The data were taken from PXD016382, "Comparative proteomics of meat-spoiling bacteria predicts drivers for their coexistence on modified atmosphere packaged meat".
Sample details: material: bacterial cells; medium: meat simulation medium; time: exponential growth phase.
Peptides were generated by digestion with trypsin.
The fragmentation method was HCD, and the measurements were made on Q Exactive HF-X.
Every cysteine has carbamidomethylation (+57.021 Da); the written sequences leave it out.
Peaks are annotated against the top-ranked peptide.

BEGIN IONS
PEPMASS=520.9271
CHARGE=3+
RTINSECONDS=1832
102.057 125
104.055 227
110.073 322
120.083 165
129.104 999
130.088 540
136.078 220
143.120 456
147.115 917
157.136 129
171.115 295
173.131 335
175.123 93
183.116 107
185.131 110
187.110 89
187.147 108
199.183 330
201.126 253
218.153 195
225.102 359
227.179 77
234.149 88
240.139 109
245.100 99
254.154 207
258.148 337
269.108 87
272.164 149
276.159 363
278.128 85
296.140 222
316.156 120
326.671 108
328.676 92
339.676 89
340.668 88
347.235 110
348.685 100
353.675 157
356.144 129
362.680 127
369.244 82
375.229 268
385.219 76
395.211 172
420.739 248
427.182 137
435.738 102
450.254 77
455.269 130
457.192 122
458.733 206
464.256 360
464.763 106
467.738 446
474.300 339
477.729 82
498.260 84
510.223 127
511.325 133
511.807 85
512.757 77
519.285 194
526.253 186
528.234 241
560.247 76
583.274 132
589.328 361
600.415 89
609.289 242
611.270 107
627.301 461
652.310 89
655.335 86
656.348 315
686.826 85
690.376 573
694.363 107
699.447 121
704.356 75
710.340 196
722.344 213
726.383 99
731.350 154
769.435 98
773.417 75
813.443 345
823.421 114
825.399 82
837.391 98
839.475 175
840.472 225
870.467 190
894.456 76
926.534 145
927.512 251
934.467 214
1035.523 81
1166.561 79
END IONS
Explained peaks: 102.057 (immonium E); 104.055 (immonium M); 110.073 (immonium H); 129.104 (y1-H2O); 130.088 (y1-NH3); 143.120 (a2); 147.115 (y1); 171.115 (b2); 225.102 (int. SH); 240.139 (b3-H2O); 245.100 (int. PM[+15.9949]); 258.148 (b3); 269.108 (int. HM); 276.159 (y2); 278.128 (int. ASH-H2O); 296.140 (int. ASH); 316.156 (int. TDV); 353.675 (b7-H2O 2+); 356.144 (int. SHM); 362.680 (b7 2+); 375.229 (y3); 395.211 (b4); 427.182 (int. ASHM); 435.738 (y8-CH4SO 2+); 457.192 (int. SHMT); 458.733 (y8-H2O 2+); 467.738 (y8 2+); 474.300 (y4); 498.260 (a5); 526.253 (b5); 560.247 (int. PM[+15.9949]TDV); 589.328 (y5); 609.289 (b6-H2O); 627.301 (b6); 652.310 (y11 2+); 686.826 (y12-H2O 2+); 690.376 (y6); 722.344 (y13-H2O 2+); 731.350 (y13 2+); 773.417 (y7-CH4SO); 870.467 (y8-CH4SO); 934.467 (y8); 1035.523 (y9); 1166.561 (y10)
Match: VASHMTPM[+15.9949]TDVVEK, confident, 99%
Modifications: oxidation on M8; Molecular formula: C65H109N17O23S2; Calculated monoisotopic mass: 1559.7324 Da; Mass error: +17.3 ppm; Matched intensity: 57%; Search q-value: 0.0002; Order not shown by the fragments: none
Probably co-isolated: ISALHGDLSK [z=2] - 201.126 (b2); 234.149 (y2); 272.164 (b3); 347.235 (y3); 519.285 (y5); 656.348 (y6); 694.363 (b7); 769.435 (y7); 840.472 (y8)